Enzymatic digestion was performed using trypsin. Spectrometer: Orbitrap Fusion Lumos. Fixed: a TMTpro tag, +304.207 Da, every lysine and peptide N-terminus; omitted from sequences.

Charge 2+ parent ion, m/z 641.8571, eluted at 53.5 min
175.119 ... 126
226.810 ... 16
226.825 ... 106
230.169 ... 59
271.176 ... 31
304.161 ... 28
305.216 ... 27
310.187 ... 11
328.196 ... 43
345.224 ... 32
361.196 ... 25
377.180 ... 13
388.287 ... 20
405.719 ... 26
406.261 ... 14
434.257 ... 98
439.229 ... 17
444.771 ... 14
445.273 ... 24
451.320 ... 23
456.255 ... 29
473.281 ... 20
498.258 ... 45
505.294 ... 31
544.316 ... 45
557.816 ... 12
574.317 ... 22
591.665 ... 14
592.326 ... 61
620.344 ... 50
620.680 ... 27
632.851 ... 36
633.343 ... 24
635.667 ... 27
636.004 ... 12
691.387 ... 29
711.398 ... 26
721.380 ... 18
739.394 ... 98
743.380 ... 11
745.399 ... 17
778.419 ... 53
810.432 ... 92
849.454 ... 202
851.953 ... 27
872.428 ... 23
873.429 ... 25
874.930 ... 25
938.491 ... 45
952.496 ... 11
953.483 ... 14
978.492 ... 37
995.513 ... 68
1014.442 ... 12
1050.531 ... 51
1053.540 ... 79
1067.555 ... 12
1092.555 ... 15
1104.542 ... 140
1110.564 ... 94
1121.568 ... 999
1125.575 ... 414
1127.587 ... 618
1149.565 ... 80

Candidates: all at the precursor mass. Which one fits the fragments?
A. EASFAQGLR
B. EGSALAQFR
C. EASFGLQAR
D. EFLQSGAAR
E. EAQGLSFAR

A: EASFAQGLR. b and y ions matched in the spectrum: 14 for A, 3 for B, 9 for C, 3 for D and 6 for E.

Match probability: 0.99
Marked peaks: 175.119 y1, 345.224 y3, 473.281 y4, 544.316 y5, 691.387 y6, 778.419 y7, 849.454 y8, 434.257 b1, 505.294 b2, 592.326 b3, 739.394 b4, 810.432 b5, 938.491 b6, 995.513 b7, 271.176 y2-NH3, 328.196 y3-NH3, 456.255 y4-NH3, 574.317 b3-H2O, 721.380 b4-H2O, 978.492 b7-NH3, 406.261 a1, 711.398 a4, 632.851 p-H2O++, 633.343 p-NH3++, 377.180 ASFA internal, 305.216 cleaved tag